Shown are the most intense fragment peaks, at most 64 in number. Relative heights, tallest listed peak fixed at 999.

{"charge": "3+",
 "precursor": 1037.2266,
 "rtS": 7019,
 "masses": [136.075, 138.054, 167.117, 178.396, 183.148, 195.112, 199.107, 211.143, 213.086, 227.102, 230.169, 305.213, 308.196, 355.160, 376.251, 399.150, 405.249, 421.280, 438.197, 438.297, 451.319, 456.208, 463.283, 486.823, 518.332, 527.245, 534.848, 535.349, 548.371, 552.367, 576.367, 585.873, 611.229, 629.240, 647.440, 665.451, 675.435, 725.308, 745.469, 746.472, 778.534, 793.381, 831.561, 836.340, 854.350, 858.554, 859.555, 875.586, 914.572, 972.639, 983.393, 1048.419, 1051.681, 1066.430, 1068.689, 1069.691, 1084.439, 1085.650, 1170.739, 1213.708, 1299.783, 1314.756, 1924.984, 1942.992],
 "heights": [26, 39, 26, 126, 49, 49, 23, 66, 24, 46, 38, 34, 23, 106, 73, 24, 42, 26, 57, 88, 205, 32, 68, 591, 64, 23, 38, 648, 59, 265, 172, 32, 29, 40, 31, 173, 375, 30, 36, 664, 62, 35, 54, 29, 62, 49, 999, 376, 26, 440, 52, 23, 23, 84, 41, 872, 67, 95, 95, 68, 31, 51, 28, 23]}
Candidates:
1) [+304.2071]-ASLVALPEQTAS[+79.9663]EEETPPPLLTK[+304.2071]	good
Calculated monoisotopic mass: 3108.6493 Da
Precursor error: +2.8 ppm
Cleavages seen: 18 of 22
Species: Homo sapiens
Precursor neutral mass: 3108.658 Da
Order taken from the database: P7-E8, A11-E14
Fragment assignments: b6 (859.56) | y7 (1069.69) | b5 (746.47) | y7^2+ (535.35) | y6^2+ (486.82) | y6 (972.64) | y5 (875.59) | b4 (675.44) | y2 (552.37) | y1 (451.32) | y3 (665.45) | b3 (576.37) | int(PEQ) (355.16) | b8 (1085.65) | y8 (1170.74) | y5^2+ (438.30) | b1 (376.25) | b9 (1213.71) | b2 (463.28) | int(LP) (211.14) | int(PPPLL) (518.33) | y4 (778.53) | a3 (548.37) | a6 (831.56) | b10 (1314.76) | y5-NH3 (858.55) | int(PP) (195.11) | int(LP-CO) (183.15) | int(PE) (227.10) | int(PPPL) (405.25) | intact tag (305.21) | int(PEQT) (456.21) | y8^2+ (585.87) | y3-H2O (647.44) | y9 (1299.78) | int(PP-CO) (167.12) | int(PPLL) (421.28) | b16-H3PO4 (1942.99) | int(PEQTA) (527.25) | int(TP) (199.11) | int(PPL) (308.20) | y7-H2O (1051.68)

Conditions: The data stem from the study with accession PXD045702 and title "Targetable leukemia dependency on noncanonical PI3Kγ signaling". The sample analysed here came from Homo sapiens. The digest was prepared with trypsin. Spectra were recorded on Orbitrap Fusion Lumos using HCD fragmentation.